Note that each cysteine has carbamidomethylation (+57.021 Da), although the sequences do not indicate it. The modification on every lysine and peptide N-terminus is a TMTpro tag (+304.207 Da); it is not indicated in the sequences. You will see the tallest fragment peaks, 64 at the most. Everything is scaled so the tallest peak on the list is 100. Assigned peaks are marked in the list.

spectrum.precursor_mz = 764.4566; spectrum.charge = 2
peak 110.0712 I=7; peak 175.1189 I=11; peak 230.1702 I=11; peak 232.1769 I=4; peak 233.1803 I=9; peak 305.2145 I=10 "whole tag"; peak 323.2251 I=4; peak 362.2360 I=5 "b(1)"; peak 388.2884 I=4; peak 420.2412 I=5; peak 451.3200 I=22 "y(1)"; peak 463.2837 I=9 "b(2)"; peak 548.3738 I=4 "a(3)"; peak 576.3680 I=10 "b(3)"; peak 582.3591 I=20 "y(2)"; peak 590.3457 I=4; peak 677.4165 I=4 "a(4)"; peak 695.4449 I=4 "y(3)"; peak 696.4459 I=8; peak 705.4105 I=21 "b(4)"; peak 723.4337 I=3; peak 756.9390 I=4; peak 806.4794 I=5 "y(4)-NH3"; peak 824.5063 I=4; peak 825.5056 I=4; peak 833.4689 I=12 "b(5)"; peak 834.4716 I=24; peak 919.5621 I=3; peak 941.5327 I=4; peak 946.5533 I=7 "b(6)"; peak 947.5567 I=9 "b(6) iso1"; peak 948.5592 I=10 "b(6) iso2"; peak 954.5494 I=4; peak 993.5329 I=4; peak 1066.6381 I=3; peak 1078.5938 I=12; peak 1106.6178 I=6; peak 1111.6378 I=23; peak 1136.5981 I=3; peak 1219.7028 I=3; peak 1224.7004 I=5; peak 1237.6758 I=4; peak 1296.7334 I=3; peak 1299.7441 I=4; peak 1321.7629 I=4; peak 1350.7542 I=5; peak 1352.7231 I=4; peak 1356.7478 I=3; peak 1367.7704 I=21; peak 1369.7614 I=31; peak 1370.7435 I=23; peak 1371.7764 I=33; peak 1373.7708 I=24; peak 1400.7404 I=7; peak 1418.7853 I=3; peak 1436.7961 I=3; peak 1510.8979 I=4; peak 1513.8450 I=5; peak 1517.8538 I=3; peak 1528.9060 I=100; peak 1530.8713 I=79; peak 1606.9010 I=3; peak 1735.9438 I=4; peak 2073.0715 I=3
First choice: GTLEQIMK
How sure: 99%
Elemental formula: C55[13C]14H120N12[15N]4O19S | Monoisotopic mass: 1526.8987 Da | Mass error: -0.1 ppm | Backbone bonds with an ion: 7 of 7 | Neutral mass: 1526.899 Da | Order not fixed by the main ion series: none

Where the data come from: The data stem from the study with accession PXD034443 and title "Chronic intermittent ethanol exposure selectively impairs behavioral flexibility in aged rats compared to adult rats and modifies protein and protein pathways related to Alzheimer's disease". Sampled organism(s): Rattus norvegicus. The sample: material: hippocampus; time: aged (70 weeks old at start); tmt mix: ethanol gavage and water gavage rats; fraction: 8. The digest was prepared with trypsin. The spectra were recorded on Q Exactive HF.